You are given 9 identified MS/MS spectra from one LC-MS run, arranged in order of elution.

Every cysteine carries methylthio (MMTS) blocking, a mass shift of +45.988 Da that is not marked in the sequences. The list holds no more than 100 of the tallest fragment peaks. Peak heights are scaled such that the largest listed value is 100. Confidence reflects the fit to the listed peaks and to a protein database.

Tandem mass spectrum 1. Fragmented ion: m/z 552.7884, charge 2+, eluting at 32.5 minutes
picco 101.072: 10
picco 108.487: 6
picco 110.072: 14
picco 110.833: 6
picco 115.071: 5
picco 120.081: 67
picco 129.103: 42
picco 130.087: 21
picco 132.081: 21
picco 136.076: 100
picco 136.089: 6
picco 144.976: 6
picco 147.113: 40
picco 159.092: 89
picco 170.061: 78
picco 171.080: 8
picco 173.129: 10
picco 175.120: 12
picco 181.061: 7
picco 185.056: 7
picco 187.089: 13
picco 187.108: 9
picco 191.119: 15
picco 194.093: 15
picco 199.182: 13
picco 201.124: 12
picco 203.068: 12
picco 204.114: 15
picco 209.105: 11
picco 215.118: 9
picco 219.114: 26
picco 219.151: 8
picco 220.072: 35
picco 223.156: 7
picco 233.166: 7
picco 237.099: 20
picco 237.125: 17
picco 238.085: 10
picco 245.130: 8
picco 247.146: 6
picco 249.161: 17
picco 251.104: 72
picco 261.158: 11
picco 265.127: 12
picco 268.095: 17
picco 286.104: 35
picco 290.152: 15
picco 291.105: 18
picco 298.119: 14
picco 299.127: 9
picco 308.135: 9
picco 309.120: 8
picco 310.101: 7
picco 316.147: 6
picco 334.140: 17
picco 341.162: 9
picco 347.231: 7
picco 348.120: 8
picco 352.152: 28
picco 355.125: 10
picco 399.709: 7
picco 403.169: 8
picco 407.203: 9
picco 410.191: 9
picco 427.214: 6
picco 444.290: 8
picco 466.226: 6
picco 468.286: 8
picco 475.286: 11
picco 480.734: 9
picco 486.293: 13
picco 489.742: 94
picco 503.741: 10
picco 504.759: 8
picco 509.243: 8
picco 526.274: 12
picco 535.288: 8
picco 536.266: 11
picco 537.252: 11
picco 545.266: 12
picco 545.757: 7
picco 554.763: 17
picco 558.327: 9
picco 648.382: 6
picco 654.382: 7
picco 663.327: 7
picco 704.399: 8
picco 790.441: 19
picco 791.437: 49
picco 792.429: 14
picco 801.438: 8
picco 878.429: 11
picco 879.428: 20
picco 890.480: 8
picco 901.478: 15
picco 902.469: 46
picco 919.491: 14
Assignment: WQSLDQSIK
Certainty: 90%
Also possible: none
Peak annotations:
101.072: Q immonium
129.103: y1-H2O
130.087: y1-NH3
147.113: y1
159.092: W immonium
298.119: b2-NH3
347.231: y3
475.286: y4
790.441: y7
901.478: y8-NH3

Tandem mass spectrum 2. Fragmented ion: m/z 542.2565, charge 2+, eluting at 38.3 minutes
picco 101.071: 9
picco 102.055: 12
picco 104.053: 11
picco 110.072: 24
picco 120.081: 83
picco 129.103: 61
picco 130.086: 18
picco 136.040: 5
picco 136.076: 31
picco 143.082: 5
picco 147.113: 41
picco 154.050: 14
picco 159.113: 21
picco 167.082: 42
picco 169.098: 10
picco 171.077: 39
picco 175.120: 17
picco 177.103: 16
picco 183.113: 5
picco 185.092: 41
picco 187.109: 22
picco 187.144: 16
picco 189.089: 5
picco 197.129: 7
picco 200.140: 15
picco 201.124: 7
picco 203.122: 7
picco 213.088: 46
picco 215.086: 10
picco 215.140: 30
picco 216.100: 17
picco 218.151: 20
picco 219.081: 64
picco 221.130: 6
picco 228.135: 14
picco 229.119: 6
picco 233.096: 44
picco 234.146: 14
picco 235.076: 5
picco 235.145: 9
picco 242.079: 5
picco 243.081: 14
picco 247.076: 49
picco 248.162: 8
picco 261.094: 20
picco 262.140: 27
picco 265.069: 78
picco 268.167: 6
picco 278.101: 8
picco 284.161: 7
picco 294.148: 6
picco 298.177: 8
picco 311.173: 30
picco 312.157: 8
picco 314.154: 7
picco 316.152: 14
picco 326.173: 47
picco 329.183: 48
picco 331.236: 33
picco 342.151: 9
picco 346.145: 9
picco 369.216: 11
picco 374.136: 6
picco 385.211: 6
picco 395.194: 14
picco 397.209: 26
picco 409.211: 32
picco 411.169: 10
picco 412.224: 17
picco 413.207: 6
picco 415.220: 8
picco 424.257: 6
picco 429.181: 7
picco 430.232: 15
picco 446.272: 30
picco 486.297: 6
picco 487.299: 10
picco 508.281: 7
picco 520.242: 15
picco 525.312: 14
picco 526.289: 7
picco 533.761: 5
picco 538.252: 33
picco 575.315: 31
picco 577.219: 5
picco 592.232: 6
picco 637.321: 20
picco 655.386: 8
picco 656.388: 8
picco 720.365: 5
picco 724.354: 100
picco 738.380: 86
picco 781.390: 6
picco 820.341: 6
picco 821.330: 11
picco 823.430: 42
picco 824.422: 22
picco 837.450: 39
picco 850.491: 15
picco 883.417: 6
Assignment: EMVSVEFDK
Certainty: 99%
Also possible: none
Peak annotations:
102.055: a1
104.053: M immonium
120.081: F immonium
129.103: y1-H2O
130.086: y1-NH3
147.113: y1
233.096: a2
243.081: b2-H2O
261.094: b2
262.140: y2
316.152: internal SVE
342.151: b3-H2O
409.211: y3
415.220: internal VSVE
429.181: b4-H2O
520.242: y4-H2O
538.252: y4
637.321: y5
724.354: y6
823.430: y7

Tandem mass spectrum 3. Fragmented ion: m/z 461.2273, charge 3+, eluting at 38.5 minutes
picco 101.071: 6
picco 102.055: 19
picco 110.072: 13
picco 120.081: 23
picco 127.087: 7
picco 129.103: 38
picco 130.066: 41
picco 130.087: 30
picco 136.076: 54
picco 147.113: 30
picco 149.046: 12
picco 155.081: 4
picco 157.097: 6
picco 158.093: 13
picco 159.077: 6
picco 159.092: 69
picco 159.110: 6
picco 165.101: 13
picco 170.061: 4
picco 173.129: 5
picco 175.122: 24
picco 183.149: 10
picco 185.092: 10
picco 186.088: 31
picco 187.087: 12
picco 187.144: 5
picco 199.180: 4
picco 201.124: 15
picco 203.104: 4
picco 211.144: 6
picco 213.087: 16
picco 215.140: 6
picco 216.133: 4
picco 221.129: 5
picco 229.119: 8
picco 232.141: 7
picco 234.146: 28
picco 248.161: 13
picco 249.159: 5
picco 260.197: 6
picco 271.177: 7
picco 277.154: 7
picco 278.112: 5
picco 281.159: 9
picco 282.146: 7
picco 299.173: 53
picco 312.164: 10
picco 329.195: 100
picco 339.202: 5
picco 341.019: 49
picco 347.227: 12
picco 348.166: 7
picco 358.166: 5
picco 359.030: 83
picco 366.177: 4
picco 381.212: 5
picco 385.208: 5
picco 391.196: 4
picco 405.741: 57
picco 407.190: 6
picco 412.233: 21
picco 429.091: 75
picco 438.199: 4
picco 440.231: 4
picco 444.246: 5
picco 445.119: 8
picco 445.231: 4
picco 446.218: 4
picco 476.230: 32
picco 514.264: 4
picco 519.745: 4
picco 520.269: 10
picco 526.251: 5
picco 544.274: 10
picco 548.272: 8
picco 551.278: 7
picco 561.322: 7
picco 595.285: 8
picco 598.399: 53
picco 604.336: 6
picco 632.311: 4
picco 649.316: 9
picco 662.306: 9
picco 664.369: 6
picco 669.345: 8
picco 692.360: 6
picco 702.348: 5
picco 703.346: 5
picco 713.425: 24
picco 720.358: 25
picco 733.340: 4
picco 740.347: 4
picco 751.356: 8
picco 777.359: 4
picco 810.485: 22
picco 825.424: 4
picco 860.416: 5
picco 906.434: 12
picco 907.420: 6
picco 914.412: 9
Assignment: KYDIEAWM[Oxidation]PGR
Certainty: 90%
Also possible: none
Peak annotations:
102.055: E immonium
136.076: Y immonium
158.093: y1-NH3
159.092: W immonium
165.101: y3^2+
175.122: y1
232.141: y2
312.164: y3-NH3
329.195: y3
407.190: b3
412.233: y4-CH4SO
476.230: y4
520.269: b4
649.316: b5
662.306: y5
669.345: y6-CH4SO
692.360: a6
702.348: b6-H2O
720.358: b6
733.340: y6
906.434: b7

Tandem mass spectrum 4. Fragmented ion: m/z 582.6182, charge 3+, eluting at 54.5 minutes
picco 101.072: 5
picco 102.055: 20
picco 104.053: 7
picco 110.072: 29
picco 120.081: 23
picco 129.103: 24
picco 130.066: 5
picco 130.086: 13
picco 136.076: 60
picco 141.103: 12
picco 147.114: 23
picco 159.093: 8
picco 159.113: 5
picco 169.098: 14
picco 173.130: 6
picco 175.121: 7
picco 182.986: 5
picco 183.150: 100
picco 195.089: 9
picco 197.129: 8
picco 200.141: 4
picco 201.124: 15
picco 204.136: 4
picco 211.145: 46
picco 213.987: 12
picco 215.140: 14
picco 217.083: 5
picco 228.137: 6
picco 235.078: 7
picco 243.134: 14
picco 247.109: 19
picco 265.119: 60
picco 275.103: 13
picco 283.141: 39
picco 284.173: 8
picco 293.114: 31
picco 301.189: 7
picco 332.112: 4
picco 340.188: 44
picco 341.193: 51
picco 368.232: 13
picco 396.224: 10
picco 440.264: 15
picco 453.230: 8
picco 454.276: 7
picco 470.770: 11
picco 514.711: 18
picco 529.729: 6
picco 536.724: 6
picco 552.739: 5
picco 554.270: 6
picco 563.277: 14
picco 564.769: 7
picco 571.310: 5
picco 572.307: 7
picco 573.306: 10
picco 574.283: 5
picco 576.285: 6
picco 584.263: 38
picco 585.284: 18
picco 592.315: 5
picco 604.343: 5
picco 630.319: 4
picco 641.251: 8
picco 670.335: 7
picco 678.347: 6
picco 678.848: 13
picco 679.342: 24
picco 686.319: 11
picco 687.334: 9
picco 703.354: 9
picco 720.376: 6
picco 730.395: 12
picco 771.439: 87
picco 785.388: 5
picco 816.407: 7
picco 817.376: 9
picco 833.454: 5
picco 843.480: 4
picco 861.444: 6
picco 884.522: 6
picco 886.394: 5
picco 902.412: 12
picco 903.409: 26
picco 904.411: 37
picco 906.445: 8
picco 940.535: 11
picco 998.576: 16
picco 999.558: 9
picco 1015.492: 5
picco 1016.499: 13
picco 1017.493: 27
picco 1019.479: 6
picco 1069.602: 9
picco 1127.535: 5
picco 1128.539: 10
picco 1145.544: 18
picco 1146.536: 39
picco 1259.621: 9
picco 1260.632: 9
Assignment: EYVPIEISEDMVGHK
Certainty: 99%
Also possible: none
Peak annotations:
102.055: a1
104.053: M immonium
110.072: H immonium
129.103: y1-H2O
130.086: y1-NH3
136.076: Y immonium
147.114: y1
265.119: a2
275.103: b2-H2O
284.173: y2
293.114: b2
332.112: internal SED
340.188: internal PIE
341.193: y3
440.264: y4
571.310: y5
902.412: y8
1015.492: y9

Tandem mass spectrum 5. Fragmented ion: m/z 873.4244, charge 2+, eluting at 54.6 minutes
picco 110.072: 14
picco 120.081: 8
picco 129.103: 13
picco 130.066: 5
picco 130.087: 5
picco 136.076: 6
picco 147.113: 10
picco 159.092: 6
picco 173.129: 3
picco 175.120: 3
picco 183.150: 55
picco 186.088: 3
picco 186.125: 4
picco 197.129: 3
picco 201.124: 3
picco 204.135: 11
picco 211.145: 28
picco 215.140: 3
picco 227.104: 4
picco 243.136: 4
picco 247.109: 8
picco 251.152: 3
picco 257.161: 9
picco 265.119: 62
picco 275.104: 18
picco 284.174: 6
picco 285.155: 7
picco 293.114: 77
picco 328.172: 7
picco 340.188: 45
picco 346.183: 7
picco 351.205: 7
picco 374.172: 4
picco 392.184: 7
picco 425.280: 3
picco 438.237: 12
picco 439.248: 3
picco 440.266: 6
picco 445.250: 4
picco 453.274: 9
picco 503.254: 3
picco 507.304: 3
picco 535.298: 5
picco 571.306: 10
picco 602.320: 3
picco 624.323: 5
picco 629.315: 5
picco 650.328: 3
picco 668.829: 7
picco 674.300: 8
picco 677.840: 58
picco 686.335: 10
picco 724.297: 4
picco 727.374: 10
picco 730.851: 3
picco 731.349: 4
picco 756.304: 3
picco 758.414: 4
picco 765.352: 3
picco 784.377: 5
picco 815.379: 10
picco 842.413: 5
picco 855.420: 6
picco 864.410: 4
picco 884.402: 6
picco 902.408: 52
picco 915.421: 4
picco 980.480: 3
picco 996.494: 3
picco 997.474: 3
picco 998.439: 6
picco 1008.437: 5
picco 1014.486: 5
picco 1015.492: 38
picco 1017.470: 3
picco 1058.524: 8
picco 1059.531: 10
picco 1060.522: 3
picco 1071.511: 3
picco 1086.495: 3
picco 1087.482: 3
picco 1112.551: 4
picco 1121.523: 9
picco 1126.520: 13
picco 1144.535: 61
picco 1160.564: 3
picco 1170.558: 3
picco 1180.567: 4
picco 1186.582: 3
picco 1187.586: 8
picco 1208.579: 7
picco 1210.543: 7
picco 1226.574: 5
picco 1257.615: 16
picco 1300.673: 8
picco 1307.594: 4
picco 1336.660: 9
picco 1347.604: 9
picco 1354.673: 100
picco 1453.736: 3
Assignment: EYVPIEISEDMVGHK
Certainty: 99%
Also possible: none
Peak annotations:
110.072: H immonium
129.103: y1-H2O
130.087: y1-NH3
136.076: Y immonium
147.113: y1
173.129: internal IS-CO
183.150: internal PI-CO
197.129: internal VP
201.124: internal IS
211.145: internal PI
215.140: internal IE-CO
243.136: internal IE
265.119: a2
275.104: b2-H2O
284.174: y2
293.114: b2
340.188: internal PIE
374.172: b3-H2O
392.184: b3
440.266: y4
453.274: internal PIEI
571.306: y5
602.320: b5
629.315: y11^2+
668.829: y12-H2O^2+
677.840: y12^2+
686.335: y6
727.374: y13^2+
815.379: y7
884.402: y8-H2O
902.408: y8
997.474: y9-H2O
1015.492: y9
1060.522: b9
1126.520: y10-H2O
1144.535: y10
1257.615: y11
1336.660: y12-H2O
1354.673: y12
1453.736: y13

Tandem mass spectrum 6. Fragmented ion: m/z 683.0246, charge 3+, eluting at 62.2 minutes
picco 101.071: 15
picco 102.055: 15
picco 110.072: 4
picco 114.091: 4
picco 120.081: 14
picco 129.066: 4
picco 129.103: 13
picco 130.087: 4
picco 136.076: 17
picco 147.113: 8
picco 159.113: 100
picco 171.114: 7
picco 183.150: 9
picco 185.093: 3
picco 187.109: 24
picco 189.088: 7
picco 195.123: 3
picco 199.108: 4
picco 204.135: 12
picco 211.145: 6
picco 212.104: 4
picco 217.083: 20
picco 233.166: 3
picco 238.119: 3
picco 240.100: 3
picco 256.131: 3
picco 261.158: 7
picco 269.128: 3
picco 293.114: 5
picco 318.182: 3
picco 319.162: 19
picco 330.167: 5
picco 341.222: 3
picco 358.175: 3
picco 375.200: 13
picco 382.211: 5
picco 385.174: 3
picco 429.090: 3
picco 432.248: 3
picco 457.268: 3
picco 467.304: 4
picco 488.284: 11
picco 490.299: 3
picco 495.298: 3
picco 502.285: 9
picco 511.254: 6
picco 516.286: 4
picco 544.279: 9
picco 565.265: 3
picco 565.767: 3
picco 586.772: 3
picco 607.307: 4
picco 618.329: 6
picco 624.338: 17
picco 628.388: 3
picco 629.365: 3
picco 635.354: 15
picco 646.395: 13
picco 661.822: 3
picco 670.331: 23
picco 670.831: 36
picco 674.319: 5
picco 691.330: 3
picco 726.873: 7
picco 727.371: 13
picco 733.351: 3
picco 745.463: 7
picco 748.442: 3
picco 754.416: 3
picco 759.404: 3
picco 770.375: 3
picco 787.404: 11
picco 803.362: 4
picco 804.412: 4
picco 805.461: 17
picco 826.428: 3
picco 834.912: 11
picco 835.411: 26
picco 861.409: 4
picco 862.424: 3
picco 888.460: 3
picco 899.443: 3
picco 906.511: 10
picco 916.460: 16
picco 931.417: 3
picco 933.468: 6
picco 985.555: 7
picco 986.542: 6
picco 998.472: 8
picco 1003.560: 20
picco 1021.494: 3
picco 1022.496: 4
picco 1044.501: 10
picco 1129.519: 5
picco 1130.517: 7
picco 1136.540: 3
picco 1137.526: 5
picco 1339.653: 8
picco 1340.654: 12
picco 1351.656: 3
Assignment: LPNGLEYEQPTGLFINNK
Certainty: 99%
Also possible: none
Peak annotations:
101.071: Q immonium
102.055: E immonium
120.081: F immonium
129.103: y1-H2O
130.087: y1-NH3
136.076: Y immonium
147.113: y1
183.150: a2
211.145: b2
238.119: internal PTG-H2O
256.131: internal PTG
261.158: y2
269.128: internal PNG
318.182: y5^2+
358.175: y3-NH3
375.200: y3
382.211: b4
488.284: y4
495.298: b5
502.285: y9^2+
511.254: internal PNGLE
516.286: internal PTGLF
607.307: b6-NH3
618.329: y5-NH3
624.338: b6
629.365: internal PTGLFI
635.354: y5
674.319: internal PNGLEY
748.442: y6
759.404: a7
770.375: b7-NH3
787.404: b7
805.461: y7
906.511: y8
985.555: y9-H2O
986.542: y9-NH3
1003.560: y9
1044.501: b9

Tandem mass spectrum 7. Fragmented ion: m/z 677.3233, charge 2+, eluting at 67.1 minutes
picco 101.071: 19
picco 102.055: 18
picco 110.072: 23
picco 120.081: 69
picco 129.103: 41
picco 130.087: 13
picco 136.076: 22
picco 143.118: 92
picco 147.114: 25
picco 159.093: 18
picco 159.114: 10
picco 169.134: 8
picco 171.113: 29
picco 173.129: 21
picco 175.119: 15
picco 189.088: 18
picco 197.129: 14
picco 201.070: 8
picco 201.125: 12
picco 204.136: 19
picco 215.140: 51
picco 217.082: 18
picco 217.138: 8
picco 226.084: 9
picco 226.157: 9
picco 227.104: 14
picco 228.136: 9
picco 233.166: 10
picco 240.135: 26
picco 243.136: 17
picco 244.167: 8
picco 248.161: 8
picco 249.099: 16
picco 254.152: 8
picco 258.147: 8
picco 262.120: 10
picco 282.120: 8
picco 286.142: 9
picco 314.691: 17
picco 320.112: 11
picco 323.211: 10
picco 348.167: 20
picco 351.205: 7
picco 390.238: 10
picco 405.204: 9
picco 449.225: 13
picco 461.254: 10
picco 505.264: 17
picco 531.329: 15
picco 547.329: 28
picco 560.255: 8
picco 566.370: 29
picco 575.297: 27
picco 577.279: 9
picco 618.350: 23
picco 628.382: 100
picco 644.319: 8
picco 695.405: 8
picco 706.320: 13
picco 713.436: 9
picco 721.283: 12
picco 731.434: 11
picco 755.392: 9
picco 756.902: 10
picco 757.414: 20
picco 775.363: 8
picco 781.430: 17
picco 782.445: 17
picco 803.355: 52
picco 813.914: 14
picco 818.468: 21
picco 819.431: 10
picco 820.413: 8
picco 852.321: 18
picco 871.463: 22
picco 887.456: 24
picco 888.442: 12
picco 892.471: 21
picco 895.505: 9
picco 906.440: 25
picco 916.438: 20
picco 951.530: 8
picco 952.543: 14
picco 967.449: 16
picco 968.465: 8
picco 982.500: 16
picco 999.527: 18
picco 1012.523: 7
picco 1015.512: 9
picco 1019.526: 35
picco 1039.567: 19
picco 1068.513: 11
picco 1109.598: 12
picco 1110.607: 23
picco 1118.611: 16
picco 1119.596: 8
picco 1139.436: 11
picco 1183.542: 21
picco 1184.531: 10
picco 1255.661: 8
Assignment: GIDTCSLIDSVGK
Certainty: 99%
Also possible: none
Peak annotations:
129.103: y1-H2O
130.087: y1-NH3
143.118: a2
147.114: y1
171.113: b2
204.136: y2
258.147: a3
286.142: b3
390.238: y4
505.264: y5
618.350: y6
731.434: y7
818.468: y8
1068.513: y10
1183.542: y11

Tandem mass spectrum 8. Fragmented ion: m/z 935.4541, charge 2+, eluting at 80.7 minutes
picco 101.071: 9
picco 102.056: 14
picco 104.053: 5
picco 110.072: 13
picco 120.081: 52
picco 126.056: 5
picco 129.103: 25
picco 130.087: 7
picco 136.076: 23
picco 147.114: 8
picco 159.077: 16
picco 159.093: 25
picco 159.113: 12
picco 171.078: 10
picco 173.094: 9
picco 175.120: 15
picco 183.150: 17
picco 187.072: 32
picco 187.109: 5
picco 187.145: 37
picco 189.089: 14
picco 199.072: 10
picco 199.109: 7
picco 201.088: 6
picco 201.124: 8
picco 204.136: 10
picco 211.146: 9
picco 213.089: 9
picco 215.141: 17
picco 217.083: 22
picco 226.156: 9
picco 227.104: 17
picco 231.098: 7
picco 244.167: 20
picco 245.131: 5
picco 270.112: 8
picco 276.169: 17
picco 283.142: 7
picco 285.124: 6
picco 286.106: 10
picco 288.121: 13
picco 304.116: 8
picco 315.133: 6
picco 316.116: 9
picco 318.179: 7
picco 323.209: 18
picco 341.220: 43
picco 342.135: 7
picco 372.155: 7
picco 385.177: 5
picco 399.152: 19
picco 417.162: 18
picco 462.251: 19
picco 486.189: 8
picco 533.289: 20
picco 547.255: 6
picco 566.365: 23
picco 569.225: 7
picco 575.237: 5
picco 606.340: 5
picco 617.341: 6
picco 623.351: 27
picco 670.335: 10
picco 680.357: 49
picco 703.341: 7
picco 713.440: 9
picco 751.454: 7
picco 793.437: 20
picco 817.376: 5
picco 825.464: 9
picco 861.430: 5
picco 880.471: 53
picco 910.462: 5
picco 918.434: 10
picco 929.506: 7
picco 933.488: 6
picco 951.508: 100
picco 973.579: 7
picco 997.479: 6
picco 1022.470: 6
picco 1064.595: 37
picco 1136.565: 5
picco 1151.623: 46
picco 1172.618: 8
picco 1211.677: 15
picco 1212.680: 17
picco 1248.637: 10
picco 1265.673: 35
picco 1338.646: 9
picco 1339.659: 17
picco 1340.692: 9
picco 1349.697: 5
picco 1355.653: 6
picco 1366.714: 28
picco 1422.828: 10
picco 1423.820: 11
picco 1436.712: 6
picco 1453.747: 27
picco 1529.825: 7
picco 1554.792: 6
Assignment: GEETSTNSIASIFAWTR
Certainty: 99%
Also possible: none
Peak annotations:
102.056: E immonium
120.081: F immonium
159.077: a2
159.093: W immonium
171.078: internal TS-H2O
175.120: y1
187.072: b2
189.089: internal TS
201.124: internal SI
213.089: internal ET-H2O
231.098: internal ET
276.169: y2
288.121: a3
316.116: b3
399.152: b4-H2O
417.162: b4
462.251: y3
486.189: b5-H2O
533.289: y4
680.357: y5
793.437: y6
880.471: y7
933.488: y8-H2O
951.508: y8
1064.595: y9
1151.623: y10
1248.637: y11-NH3
1265.673: y11
1349.697: y12-NH3
1366.714: y12
1436.712: y13-NH3
1453.747: y13
1554.792: y14

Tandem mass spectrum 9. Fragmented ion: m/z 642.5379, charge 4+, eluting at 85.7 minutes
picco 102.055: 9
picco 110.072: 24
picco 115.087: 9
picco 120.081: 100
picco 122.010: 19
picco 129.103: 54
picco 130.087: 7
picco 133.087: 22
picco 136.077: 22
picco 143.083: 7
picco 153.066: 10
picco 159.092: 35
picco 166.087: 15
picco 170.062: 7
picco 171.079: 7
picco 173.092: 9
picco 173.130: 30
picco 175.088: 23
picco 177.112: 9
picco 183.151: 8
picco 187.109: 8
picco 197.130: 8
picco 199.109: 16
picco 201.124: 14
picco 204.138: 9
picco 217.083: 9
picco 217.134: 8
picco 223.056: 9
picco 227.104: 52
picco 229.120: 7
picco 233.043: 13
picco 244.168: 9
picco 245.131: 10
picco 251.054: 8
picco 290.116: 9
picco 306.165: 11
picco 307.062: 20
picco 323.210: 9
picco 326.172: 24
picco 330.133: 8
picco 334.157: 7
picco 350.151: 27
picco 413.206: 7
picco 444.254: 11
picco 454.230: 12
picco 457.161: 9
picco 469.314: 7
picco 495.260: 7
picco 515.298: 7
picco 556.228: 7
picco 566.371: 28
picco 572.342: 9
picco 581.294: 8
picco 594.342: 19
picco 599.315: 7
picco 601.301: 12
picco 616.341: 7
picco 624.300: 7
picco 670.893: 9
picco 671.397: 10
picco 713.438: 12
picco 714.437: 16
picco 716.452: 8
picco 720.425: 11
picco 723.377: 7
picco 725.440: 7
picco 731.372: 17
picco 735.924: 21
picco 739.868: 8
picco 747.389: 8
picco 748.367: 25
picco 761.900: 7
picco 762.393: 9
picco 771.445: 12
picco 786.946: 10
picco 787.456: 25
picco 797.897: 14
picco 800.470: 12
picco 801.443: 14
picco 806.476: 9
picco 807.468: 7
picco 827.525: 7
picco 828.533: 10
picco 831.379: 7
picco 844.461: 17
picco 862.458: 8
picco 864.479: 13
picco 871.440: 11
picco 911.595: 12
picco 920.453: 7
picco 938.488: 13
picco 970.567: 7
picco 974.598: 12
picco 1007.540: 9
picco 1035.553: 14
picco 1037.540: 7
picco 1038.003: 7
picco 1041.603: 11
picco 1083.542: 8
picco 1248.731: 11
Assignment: EDCVEEFFHLQHYLDTATAPR
Certainty: 90%
Also possible: none
Peak annotations:
102.055: a1
110.072: H immonium
120.081: F immonium
136.077: Y immonium
217.083: a2
444.254: y4
495.260: y9-H2O^2+
515.298: y5
599.315: y6-NH3
616.341: y6
731.372: y7
761.900: y13^2+
844.461: y8
1007.540: y9
1038.003: y17^2+

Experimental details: The sample derives from Saccharomyces cerevisiae. Recorded for this sample: material: mitochondria; method: Orbitrap Exploris 480, DDA positive mode. Protein cleavage by trypsin.